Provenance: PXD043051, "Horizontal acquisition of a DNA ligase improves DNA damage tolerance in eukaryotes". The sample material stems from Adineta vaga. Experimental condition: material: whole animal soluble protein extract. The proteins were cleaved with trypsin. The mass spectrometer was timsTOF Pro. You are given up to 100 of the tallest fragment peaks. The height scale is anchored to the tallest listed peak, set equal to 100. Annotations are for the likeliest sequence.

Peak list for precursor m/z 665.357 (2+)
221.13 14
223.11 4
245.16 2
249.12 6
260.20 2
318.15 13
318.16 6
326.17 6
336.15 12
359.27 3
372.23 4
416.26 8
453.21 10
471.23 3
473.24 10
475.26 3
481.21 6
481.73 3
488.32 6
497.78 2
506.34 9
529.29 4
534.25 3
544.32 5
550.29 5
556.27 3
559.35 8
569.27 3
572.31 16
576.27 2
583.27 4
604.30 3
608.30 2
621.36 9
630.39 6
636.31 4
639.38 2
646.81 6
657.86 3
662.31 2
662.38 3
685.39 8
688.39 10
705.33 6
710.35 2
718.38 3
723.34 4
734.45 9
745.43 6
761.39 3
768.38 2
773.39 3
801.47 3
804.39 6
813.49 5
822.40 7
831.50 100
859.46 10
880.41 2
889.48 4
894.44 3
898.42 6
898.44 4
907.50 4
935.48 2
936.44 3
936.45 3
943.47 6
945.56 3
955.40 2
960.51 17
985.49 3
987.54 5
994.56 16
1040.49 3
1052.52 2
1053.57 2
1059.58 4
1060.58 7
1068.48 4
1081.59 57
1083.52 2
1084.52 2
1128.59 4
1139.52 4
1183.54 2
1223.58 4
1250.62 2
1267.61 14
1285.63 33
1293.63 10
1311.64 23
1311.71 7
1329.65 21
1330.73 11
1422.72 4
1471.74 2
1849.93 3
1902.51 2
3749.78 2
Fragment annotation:
- 260.20: y2
- 359.27: y3
- 506.34: y4
- 621.36: y5
- 734.45: y6
- 831.50: y7
- 416.26: y7(2+)
- 994.56: y8
- 497.78: y8(2+)
- 1081.59: y9
- 249.12: b2
- 336.15: b3
- 488.32: y4-H2O
- 813.49: y7-H2O
- 318.15: b3-H2O
- 481.21: b4-H2O
- 1052.52: b9-H2O
- 221.13: a2
- 473.24: PLDF internal
- 475.26: LDFV internal
- 572.31: PLDFV internal
- 685.39: PLDFVL internal
ID: TFSYPLDFVLK
Confidence: 0.99
Explained intensity: 43% | Bond coverage: 8 of 10 | Protein: Trafficking protein particle complex subunit (BJG266_LOCUS44229, A0A815US81)